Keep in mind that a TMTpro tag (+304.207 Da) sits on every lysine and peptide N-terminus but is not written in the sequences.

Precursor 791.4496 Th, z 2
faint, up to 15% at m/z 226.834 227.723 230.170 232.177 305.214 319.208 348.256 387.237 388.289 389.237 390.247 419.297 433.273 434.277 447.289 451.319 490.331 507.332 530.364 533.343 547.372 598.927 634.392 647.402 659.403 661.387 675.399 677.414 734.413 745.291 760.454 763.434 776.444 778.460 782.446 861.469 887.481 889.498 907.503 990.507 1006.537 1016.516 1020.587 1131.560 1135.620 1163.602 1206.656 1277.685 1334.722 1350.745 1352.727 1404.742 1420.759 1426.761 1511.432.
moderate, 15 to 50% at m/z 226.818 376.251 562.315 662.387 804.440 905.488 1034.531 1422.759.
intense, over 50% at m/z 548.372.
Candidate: AADLETEPK 0.99
Chemical formula: C57[13C]14H118N12[15N]4O23 | Monoisotopic mass: 1580.8907 Da | Precursor mass error: -3.8 ppm | Backbone bonds with an ion: 8 of 8 | Protein match: Uncharacterized protein (Bd0225, Q6MR73) | Position in protein: 581-589 | Protein's organism: Bdellovibrio bacteriovorus | Order taken from the database: none
Identified fragments: 451.319 y1, 548.372 y2, 677.414 y3, 778.460 y4, 907.503 y5, 1020.587 y6, 1135.620 y7, 1206.656 y8, 376.251 b1, 447.289 b2, 562.315 b3, 675.399 b4, 804.440 b5, 905.488 b6, 1034.531 b7, 530.364 y2-H2O, 659.403 y3-H2O, 760.454 y4-H2O, 889.498 y5-H2O, 887.481 b6-H2O, 1016.516 b7-H2O, 348.256 a1, 419.297 a2, 647.402 a4, 776.444 a5, 1006.537 a7, 782.446 precursor-H2O++, 305.214 intact tag

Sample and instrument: Taxon: Bdellovibrio bacteriovorus HD100. enzyme=trypsin. Acquisition was done on Orbitrap Fusion Lumos.